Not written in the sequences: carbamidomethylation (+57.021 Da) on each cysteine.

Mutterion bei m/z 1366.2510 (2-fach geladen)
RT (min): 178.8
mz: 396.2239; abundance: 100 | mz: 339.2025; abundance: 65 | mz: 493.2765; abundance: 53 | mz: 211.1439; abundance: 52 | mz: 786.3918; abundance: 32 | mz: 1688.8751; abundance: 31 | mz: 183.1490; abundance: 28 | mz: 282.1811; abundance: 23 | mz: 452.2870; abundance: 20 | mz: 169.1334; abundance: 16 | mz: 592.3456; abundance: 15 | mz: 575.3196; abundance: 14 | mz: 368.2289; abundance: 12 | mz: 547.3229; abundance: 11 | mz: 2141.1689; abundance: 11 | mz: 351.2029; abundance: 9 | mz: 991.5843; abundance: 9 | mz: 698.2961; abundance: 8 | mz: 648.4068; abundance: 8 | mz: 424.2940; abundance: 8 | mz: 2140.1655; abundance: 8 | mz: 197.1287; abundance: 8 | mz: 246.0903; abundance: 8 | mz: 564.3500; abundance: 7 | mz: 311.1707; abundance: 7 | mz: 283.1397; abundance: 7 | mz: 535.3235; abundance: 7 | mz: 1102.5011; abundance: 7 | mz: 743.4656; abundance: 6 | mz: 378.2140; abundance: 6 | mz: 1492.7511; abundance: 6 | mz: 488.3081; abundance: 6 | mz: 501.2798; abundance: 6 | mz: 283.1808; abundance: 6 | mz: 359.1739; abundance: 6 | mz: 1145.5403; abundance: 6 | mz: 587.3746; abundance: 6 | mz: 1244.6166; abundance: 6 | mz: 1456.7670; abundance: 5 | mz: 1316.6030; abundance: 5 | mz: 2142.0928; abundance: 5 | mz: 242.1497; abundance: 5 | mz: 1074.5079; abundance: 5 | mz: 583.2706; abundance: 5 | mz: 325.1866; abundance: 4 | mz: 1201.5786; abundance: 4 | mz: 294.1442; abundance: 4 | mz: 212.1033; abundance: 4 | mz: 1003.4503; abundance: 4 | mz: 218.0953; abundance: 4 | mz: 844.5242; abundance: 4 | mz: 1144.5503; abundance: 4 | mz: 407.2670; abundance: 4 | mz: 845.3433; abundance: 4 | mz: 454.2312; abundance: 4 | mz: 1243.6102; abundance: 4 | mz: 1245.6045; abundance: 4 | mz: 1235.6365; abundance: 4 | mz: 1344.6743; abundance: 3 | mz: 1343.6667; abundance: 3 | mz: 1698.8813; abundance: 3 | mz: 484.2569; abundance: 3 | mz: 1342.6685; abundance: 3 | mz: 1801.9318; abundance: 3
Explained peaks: 488.3081 y4, 587.3746 y5, 743.4656 y7, 991.5843 y9, 1492.7511 y14, 1688.8751 y16, 2140.1655 y20, 211.1439 b2, 282.1811 b3, 396.2239 b4, 493.2765 b5, 592.3456 b6, 378.2140 b4-H2O, 575.3196 b6-NH3, 183.1490 a2, 368.2289 a4, 564.3500 a6, 169.1334 PV-CO internal, 197.1287 PV internal, 212.1033 NP internal, 242.1497 LQ internal, 283.1397 ANP internal, 311.1707 NPV internal, 325.1866 PVGA internal, 339.2025 PLQ internal, 407.2670 PVPL internal, 452.2870 PLQI internal, 454.2312 PVGAE internal, 535.3235 PVPLQ internal, 583.2706 PVGAEE internal, 648.4068 PVPLQI internal, 2141.1689 y20 13C
Rank 1: [Delta:H(2)C(2)]-LAANPVPLQIPVGAEEDFTGVVDLIK (high, 90%)
Modifications: an acetaldehyde adduct on the N-terminus
Matched intensity: 74%
Cleavages seen: 11 of 25
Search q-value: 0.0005
From protein: Elongation factor G (fusA, B4EYV7)
Taxon: Proteus mirabilis
Observed mass: 2730.487 Da
Stretches of unproven order: L1-A2, P7-I10, P11-V12, G13-D17, F18-T19, G20-V21, D23-K26

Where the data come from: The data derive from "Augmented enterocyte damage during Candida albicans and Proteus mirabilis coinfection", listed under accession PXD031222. Organisms in this study: Candida albicans and Proteus mirabilis HI4320. Experimental condition: strain: HI4320; medium: KBM cell culture medium; treatment: none (unconditioned medium); time: 5 h. Proteolysis: trypsin. Tandem mass spectra were obtained on Q Exactive HF.